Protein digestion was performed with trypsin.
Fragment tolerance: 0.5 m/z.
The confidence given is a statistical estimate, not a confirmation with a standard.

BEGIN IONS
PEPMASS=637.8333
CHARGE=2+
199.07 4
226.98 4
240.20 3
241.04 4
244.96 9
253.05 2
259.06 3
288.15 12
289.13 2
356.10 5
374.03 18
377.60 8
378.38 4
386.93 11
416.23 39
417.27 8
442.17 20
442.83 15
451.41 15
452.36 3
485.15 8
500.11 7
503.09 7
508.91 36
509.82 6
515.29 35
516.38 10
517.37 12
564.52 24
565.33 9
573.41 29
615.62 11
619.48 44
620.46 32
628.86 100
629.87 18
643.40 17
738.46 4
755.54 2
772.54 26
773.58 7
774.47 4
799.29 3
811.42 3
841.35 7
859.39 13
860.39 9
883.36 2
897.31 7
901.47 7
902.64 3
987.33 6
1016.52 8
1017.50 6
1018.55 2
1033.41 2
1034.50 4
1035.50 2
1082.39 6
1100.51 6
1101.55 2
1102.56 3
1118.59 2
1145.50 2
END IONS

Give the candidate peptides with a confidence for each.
{"(+42.01)-SEDEEKVKLR": "99%"}

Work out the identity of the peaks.
  241.04 b2-18
  259.06 b2
  288.15 y2
  356.10 b3-18
  374.03 b3
  386.93 y6(2+)
  416.23 y3
  417.27 y3 M+1
  451.41 y7(2+)
  485.15 b4-18
  503.09 b4
  508.91 y8(2+)
  515.29 y4
  516.38 y4 M+1
  573.41 y9(2+)
  628.86 precursor-18(2+)
  643.40 y5
  772.54 y6
  773.58 y6 M+1
  841.35 b7-18
  859.39 b7
  860.39 b7 M+1
  901.47 y7
  902.64 y7 M+1
  987.33 b8
  1016.52 y8
  1017.50 y8 M+1
  1100.51 b9
  1101.55 b9 M+1
  1145.50 y9

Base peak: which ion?
m/z 628.86 is precursor-18(2+): the whole peptide after loss of water.

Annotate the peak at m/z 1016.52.
The peak at m/z 1016.52 comes from y8, that is, the last 8 residues (DEEKVKLR), charge 1+.

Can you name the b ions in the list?
b2, b3, b4, b7, b8 and b9.

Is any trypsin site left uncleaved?
Count: 2. Location: after K6 and K8.